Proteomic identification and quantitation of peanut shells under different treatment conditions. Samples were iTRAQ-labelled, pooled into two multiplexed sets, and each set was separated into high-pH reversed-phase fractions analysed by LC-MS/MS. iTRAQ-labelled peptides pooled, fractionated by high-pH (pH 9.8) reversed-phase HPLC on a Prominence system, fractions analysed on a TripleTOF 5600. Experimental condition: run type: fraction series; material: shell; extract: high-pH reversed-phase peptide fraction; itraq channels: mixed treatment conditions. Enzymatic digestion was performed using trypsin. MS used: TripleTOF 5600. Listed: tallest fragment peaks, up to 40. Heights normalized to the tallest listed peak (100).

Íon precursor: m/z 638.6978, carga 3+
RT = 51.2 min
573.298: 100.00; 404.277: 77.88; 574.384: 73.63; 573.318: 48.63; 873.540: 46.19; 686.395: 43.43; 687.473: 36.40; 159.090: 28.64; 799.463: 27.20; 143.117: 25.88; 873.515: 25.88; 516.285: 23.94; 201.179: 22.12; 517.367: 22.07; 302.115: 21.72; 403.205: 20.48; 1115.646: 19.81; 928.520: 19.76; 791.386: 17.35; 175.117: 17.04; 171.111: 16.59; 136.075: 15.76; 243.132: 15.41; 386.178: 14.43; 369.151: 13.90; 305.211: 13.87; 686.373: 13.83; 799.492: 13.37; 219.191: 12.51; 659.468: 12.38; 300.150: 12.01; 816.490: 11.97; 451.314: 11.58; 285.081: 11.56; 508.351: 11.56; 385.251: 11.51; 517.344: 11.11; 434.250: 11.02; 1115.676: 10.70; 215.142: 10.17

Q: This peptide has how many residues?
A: 15 residues long.

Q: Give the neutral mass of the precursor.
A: Applying (m/z − 1.00728) × 3 yields 1913.072 Da.

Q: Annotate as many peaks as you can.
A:
  143.117 internal LG-CO
  171.111 internal LG
  175.117 y1
  215.142 internal IE-CO
  243.132 internal IE
  300.150 internal GIE
  305.211 whole tag
  386.178 y3-NH3
  403.205 y3
  404.277 b1
  516.285 y4
  517.367 b2
  573.318 y5
  574.384 b3
  659.468 a4
  686.395 y6
  687.473 b4
  799.492 y7
  816.490 b5
  873.540 b6
  928.520 y8
  1115.676 b8

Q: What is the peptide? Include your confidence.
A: (+304.21)-VLGIEGIELIGINNR
Confidence in the match: 99%

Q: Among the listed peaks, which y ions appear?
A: y1, y3, y4, y5, y6, y7 and y8.

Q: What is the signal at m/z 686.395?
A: The m/z 686.395 peak is y6, meaning the last 6 residues (IGINNR), charge 1+.